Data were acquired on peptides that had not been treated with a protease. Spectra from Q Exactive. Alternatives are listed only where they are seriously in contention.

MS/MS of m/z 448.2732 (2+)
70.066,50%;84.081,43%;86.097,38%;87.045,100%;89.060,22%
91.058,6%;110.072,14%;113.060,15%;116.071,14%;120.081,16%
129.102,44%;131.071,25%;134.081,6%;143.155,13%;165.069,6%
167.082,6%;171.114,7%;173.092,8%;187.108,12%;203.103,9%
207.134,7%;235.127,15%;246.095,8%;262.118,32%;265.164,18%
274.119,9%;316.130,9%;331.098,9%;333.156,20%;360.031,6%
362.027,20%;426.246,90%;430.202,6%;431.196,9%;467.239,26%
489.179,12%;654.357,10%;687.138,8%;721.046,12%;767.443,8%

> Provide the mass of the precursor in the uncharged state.
First m/z − 1.00728, then × 2: 894.532 Da.

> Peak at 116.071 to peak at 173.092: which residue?
Subtraction gives 57.021, which matches the residue mass of glycine (G) (57.021).

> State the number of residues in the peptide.
Its length is 8 residues.

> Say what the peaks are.
70.066 immonium P
84.081 immonium K-NH3
86.097 immonium L/I
116.071 y1+
173.092 y2+
426.246 y4+
654.357 y6+
767.443 y7+

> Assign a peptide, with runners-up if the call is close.
KILDPRGP, 99%

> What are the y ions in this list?
y1, y2, y4, y6 and y7.

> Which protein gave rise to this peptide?
Pigment epithelium-derived factor (SERPINF1, P36955), residues 411 to 418.

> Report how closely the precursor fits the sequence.
Calculation gives m/z 448.2716, hence an error of +3.5 ppm.